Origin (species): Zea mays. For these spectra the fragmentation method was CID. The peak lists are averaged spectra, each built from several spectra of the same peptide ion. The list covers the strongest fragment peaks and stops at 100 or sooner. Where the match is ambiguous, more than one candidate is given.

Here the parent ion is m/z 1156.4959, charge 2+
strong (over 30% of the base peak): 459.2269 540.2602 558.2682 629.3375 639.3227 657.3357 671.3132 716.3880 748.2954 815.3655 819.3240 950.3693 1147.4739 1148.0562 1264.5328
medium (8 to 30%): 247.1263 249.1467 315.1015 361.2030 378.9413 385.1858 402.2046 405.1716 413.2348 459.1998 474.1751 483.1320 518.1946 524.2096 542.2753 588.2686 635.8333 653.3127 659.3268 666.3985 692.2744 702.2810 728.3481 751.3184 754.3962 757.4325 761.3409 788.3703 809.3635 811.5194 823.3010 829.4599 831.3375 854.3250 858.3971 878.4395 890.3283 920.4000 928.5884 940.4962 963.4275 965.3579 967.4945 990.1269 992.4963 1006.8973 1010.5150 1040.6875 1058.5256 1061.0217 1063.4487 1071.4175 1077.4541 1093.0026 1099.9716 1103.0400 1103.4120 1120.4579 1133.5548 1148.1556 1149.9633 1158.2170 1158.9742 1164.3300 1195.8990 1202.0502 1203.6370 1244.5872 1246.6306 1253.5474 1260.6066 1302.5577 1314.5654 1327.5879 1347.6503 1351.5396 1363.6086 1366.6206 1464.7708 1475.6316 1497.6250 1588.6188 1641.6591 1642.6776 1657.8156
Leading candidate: ADLLEEGSFDDAVMAC(cam)EGVFH - 99%
Formula: C99H146N24O36S2; Explained intensity: 29%; Bonds covered: 15 of 20; Order not fixed by the main ion series: A1-D2, F9-D10, A12-V13, V19-H21
Ions assigned: 402.2046 is y3 | 413.2348 is b4 | 459.2269 is y4 | 542.2753 is b5 | 588.2686 is y5 | 653.3127 is b6-H2O | 671.3132 is b6 | 728.3481 is b7 | 748.2954 is y6 | 815.3655 is b8 | 819.3240 is y7 | 950.3693 is y8 | 1006.8973 is y18^2 | 1063.4487 is y19^2 | 1077.4541 is b10 | 1120.4579 is y10 | 1147.4739 is precursor-H2O^2 | 1475.6316 is b14-H2O | 1497.6250 is y13 | 1641.6591 is y15 | 1642.6776 is y15 iso1